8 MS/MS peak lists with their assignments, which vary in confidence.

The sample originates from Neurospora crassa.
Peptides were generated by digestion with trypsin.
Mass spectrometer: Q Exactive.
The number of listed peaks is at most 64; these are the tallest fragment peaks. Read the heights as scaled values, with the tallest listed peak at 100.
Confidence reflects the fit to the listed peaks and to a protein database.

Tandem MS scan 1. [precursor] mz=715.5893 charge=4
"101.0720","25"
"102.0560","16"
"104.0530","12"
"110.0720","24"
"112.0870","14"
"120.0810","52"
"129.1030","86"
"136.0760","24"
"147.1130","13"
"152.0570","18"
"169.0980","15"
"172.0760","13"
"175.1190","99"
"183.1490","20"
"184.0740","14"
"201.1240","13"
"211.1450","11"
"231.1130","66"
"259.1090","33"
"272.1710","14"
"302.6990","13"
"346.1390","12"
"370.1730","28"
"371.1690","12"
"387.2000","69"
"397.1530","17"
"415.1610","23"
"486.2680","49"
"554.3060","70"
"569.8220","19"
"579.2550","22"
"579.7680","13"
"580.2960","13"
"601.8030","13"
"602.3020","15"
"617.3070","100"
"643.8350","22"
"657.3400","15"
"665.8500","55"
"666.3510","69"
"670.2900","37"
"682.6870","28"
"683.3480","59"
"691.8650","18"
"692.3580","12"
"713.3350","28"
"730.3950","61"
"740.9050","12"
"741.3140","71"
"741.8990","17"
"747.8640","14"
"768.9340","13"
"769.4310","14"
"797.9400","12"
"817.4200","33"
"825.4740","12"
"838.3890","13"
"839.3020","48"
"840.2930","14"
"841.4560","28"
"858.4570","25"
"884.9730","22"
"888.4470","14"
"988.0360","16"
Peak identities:
ion	m/z
y5	617.3070
y1	175.1190
y3	387.2000
y6	730.3950
y4	486.2680
b9	839.3020
b8-H3PO4	670.2900
y3-NH3	370.1730
y7	858.4570
imm. Q	101.0720
imm. E	102.0560
imm. R-NH3	112.0870
b10-H3PO4	838.3890
imm. M	104.0530
b9-H3PO4 2+	371.1690
Match: DSGRGGS(+79.97)AAPPPLKEGEDSLQIMVPDR (toss-up); DS(+79.97)GRGGSAAPPPLKEGEDSLQIMVPDR (toss-up)
The site of the modification is ambiguous.
From protein: Far upstream element-binding protein 2 (NCU09352, Q7S2N6)

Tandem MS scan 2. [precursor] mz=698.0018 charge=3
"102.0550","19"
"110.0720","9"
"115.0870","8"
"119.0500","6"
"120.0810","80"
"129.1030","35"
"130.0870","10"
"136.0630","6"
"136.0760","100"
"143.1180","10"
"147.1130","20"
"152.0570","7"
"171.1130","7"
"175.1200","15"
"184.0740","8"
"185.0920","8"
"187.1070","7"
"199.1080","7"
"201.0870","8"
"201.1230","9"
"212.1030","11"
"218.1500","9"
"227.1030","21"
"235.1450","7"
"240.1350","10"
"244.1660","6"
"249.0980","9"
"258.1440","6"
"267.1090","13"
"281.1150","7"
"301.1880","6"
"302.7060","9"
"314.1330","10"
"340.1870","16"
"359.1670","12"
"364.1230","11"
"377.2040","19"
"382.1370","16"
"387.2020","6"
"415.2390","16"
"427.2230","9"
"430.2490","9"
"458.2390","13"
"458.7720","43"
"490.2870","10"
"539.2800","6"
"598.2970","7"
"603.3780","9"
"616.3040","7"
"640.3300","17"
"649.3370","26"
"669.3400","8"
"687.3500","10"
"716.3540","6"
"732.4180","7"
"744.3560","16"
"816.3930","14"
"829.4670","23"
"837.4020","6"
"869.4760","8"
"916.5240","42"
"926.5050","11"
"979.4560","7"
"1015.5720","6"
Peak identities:
ion	m/z
imm. Y	136.0760
imm. F	120.0810
y1-H2O	129.1030
y7	829.4670
internal PE	227.1030
y1	147.1130
y3	377.2040
imm. E	102.0550
y7 2+	415.2390
internal PEL	340.1870
b9-H3PO4	816.3930
b5-H3PO4	458.2390
b4-H3PO4	359.1670
b3-H3PO4	212.1030
b8-H3PO4	687.3500
internal SPE	314.1330
y1-NH3	130.0870
y4	490.2870
y5	603.3780
internal SPEL	427.2230
internal SP	185.0920
a2	115.0870
internal AE	201.0870
internal PE-CO	199.1080
internal VS	187.1070
y6	732.4180
b7-H3PO4	616.3040
b10-H3PO4	979.4560
y9	1015.5720
y2-H2O	258.1440
Match: AAS(+79.97)FVGTAEYVSPELLTEK (very likely); AASFVGT(+79.97)AEYVSPELLTEK (long shot)
The site of the modification is ambiguous.
Formula: C91H143N20O34P; From protein: non-specific serine/threonine protein kinase (stk-23, Q1K4T2); Order not shown by the fragments: A1-Y10, V11-S12, T17-E18

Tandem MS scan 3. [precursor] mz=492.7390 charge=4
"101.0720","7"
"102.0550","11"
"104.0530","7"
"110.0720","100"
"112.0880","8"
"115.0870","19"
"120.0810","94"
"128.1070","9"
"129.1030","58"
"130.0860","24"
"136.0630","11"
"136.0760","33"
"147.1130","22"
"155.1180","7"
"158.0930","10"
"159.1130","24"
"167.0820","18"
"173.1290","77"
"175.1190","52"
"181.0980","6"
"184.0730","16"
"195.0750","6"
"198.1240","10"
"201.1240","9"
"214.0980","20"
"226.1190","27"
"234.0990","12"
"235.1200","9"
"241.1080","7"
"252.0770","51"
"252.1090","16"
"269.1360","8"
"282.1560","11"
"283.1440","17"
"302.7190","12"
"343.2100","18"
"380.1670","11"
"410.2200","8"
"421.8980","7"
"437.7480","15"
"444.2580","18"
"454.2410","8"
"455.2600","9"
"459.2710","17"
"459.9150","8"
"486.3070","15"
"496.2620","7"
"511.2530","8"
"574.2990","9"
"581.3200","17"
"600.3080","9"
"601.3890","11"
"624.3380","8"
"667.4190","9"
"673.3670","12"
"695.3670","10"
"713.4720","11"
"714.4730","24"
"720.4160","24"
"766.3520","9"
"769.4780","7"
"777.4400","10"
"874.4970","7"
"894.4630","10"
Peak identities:
ion	m/z
imm. H	110.0720
a2	173.1290
y1	175.1190
y3	343.2100
y4	444.2580
y5	581.3200
y8 2+	437.7480
y5-H2O 2+	282.1560
y1-NH3	158.0930
y7	777.4400
b2	201.1240
imm. R-NH3	112.0880
y8	874.4970
Match: SIS(+79.97)LSSHSNTPPVHTPAR (long shot); SISLS(+79.97)SHSNTPPVHTPAR (long shot); SISLSSHSNT(+79.97)PPVHTPAR (long shot); SISLSS(+79.97)HSNTPPVHTPAR (long shot)
The site of the modification is ambiguous.

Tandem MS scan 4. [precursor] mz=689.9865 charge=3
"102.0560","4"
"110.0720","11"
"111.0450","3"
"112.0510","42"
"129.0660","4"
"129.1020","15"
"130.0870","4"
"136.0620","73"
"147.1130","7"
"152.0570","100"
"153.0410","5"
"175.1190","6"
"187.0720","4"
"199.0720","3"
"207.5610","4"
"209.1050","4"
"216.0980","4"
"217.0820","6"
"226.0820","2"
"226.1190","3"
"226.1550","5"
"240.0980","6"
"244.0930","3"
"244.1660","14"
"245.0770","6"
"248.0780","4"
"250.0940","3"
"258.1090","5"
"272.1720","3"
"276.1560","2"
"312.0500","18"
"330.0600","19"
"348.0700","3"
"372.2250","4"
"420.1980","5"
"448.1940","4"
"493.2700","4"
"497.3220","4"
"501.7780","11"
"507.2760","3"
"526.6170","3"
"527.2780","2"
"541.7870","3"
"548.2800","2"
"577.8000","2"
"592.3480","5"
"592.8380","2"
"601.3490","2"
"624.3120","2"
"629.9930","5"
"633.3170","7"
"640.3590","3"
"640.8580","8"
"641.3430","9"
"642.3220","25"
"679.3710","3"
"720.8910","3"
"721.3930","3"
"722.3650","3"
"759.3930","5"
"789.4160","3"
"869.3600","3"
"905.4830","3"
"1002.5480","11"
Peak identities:
ion	m/z
y1-H2O	129.1020
y2	244.1660
imm. H	110.0720
y9-H3PO4	1002.5480
y9-H3PO4 2+	501.7780
y1	147.1130
b2-H2O	240.0980
b2	258.1090
y2-H2O	226.1550
b4-H2O	448.1940
a1	102.0560
y3	372.2250
y1-NH3	130.0870
y14-H3PO4 2+	679.3710
b9	869.3600
Match: EQAHM(+15.99)AGAGVPPRPNS(+79.97)QPK (very likely)
Formula: C83H135N28O30PS; From protein: Histone deacetylation protein Rxt3 (NCU08417, V5INS1); Order not shown by the fragments: E1-Q2, A3-G9, V10-S16

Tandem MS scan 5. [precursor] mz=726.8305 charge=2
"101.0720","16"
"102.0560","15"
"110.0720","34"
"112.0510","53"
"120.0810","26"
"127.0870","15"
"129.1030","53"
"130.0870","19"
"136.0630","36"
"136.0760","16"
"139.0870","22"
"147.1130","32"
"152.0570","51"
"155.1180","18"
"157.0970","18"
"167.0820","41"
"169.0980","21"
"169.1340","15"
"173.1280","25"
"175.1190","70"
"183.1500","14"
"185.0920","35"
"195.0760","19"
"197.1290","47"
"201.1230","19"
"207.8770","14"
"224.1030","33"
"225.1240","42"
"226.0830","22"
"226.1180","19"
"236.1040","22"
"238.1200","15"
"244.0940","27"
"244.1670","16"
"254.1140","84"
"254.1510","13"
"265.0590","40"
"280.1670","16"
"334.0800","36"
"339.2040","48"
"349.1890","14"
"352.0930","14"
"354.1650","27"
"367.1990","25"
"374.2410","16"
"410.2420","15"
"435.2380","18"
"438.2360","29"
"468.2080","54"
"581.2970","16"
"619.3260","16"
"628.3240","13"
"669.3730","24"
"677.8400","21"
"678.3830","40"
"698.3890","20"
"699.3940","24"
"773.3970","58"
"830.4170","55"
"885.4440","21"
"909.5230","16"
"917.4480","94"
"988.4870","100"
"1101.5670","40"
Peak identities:
ion	m/z
y10	988.4870
y9	917.4480
b3-H3PO4	254.1140
y1	175.1190
y7	773.3970
y8	830.4170
b2-H3PO4	167.0820
y11	1101.5670
b2	265.0590
b3-H2O	334.0800
b5-H3PO4	438.2360
b4-H3PO4	367.1990
parent-H3PO4 2+	677.8400
y3	435.2380
imm. Y	136.0760
y5	619.3260
b3	352.0930
Match: S(+79.97)PSLASGPGPSPYR (very likely); SPS(+79.97)LASGPGPSPYR (long shot)
The site of the modification is ambiguous.
Formula: C60H94N17O23P; From protein: mRNA-capping enzyme subunit beta (NCU09449, Q7S0G4); Order not shown by the fragments: S1-P2, P8-G9, P10-S11, P12-Y13

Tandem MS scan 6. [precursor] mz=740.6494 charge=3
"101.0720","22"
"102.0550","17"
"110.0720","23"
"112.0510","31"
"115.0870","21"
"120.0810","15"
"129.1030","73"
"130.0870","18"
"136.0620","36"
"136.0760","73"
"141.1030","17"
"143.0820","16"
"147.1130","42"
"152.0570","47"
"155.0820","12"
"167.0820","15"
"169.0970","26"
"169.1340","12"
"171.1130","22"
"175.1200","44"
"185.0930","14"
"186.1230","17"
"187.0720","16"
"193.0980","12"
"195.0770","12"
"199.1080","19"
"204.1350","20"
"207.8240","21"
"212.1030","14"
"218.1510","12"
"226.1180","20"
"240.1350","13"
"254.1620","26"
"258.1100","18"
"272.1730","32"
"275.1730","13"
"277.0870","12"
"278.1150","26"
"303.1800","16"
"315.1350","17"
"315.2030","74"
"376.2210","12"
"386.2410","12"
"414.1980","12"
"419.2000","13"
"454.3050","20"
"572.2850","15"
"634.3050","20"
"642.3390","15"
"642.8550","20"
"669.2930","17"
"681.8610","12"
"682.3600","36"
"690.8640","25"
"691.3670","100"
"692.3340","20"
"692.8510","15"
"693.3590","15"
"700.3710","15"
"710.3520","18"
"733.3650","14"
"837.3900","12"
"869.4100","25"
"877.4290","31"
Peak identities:
ion	m/z
imm. Y	136.0760
y1-H2O	129.1030
y1	147.1130
y9	877.4290
internal GYG	278.1150
a2	115.0870
y6	634.3050
y2	204.1350
y1-NH3	130.0870
b7-H3PO4	669.2930
imm. E	102.0550
y2-H2O	186.1230
b2	143.0820
b3-H3PO4	212.1030
b9-H3PO4 2+	419.2000
y3	275.1730
internal PATSG	414.1980
b9-H3PO4	837.3900
y4	376.2210
Match: AAS(+79.97)EGRDPATSGYGSVEETAGK (very likely)
Formula: C87H139N26O40P; From protein: Uncharacterized protein (NCU07921, Q7S9Z7); Order not shown by the fragments: S3-Y13, G14-V16

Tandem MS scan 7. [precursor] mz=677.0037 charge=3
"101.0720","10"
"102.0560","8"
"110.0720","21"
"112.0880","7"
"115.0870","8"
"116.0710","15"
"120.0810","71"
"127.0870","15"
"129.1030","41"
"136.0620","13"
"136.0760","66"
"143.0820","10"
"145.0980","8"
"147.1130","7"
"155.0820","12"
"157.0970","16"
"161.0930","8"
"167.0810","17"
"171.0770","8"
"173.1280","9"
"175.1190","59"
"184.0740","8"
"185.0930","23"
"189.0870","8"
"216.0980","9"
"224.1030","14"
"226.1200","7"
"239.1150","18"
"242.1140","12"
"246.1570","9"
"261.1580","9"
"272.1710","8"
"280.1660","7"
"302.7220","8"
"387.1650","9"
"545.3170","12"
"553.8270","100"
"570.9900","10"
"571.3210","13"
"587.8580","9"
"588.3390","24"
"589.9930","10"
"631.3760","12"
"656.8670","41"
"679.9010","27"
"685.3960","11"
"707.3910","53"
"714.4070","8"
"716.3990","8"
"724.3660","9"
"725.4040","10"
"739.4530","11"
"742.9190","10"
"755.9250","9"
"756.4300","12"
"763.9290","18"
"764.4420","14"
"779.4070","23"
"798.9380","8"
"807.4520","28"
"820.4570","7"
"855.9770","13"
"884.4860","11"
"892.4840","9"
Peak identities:
ion	m/z
y11 2+	553.8270
imm. Y	136.0760
y1	175.1190
y14-H3PO4 2+	707.3910
y13-H3PO4 2+	656.8670
internal GV-CO	129.1030
y16-H3PO4 2+	807.4520
y6	588.3390
internal PS	185.0930
imm. H	110.0720
internal TH	239.1150
y15-H3PO4 2+	763.9290
internal PS-H2O	167.0810
internal GV	157.0970
internal GP-CO	127.0870
internal GPS-H2O	224.1030
y17-H3PO4 2+	855.9770
y6-NH3	571.3210
internal GP	155.0820
y11-NH3 2+	545.3170
internal GPS	242.1140
y8	756.4300
y18-H3PO4 2+	884.4860
y7	685.3960
b4-H2O	387.1650
imm. R-NH3	112.0880
Match: YGPSITHS(+79.97)PPRAPGVTGVR (near certain)
Formula: C86H138N27O28P; From protein: DUF803 domain membrane protein (NCU04457, Q7RYF0); Order not shown by the fragments: Y1-S8, P9-R11, G14-V18

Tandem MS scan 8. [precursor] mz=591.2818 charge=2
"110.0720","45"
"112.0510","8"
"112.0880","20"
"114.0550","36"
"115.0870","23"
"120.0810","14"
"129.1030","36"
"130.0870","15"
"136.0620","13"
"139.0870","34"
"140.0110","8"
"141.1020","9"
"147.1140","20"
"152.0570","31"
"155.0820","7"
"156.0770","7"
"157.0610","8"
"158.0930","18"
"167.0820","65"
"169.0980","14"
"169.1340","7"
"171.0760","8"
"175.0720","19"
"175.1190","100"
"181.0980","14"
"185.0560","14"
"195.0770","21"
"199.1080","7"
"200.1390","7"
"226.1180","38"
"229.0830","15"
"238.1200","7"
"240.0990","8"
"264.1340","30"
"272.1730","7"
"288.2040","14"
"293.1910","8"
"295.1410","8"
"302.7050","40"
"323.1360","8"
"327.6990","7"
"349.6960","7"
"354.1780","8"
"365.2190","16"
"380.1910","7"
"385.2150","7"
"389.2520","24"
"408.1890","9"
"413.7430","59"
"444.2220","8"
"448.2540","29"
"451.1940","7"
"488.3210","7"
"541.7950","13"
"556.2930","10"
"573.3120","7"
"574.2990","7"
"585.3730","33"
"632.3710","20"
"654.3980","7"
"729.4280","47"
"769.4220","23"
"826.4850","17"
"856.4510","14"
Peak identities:
ion	m/z
y7 2+	413.7430
y6	729.4280
y1-H2O	129.1030
y8-H3PO4 2+	448.2540
y5	632.3710
imm. R-NH3	112.0880
y1	147.1140
y7	826.4850
y6 2+	365.2190
y1-NH3	130.0870
b2-H2O	171.0760
Match: TSS(+79.97)PPESLRK (likely); T(+79.97)SSPPESLRK (long shot); TS(+79.97)SPPESLRK (long shot)
The site of the modification is ambiguous.
From protein: 6-phosphofructo-2-kinase (NCU01728, V5INJ7)